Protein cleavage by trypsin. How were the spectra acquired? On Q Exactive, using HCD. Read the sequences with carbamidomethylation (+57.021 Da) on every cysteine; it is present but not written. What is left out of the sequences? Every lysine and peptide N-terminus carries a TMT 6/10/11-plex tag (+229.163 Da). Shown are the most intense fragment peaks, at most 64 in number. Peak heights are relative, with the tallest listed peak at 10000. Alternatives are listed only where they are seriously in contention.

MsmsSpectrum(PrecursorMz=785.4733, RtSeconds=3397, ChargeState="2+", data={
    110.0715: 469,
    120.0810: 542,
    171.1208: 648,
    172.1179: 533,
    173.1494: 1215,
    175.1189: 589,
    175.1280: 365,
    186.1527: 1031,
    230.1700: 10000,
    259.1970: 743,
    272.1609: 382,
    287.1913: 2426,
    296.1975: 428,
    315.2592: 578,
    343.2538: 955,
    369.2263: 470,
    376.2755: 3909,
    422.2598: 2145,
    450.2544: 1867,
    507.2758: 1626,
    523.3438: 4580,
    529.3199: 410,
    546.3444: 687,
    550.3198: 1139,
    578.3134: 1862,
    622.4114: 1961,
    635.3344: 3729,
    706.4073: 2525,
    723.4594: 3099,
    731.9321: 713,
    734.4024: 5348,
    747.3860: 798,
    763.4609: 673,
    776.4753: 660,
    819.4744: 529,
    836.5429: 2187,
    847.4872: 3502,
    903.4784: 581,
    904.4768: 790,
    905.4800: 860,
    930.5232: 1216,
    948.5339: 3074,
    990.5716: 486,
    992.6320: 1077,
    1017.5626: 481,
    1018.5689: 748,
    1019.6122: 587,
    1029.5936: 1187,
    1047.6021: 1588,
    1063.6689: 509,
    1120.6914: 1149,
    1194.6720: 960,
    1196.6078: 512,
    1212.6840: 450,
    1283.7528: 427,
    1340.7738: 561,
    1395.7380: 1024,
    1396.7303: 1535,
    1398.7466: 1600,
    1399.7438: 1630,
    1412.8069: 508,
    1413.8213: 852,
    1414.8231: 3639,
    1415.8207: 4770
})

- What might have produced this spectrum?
  GYGAGVITVFK [very high]

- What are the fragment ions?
  120.0810 is imm F | 230.1700 is whole tag | 259.1970 is a1 | 287.1913 is b1 | 376.2755 is y1 | 422.2598 is a2 | 450.2544 is b2 | 507.2758 is b3 | 523.3438 is y2 | 550.3198 is a4 | 578.3134 is b4 | 622.4114 is y3 | 635.3344 is b5 | 706.4073 is a6 | 723.4594 is y4 | 734.4024 is b6 | 776.4753 is parent-H2O 2+ | 836.5429 is y5 | 847.4872 is b7 | 930.5232 is b8-H2O | 948.5339 is b8 | 992.6320 is y7 | 1019.6122 is a9 | 1029.5936 is b9-H2O | 1047.6021 is b9 | 1063.6689 is y8 | 1120.6914 is y9 | 1194.6720 is b10 | 1283.7528 is y10

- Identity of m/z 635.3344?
  Assignment for m/z 635.3344: b5, i.e. the first 5 residues (GYGAG), charge 1+.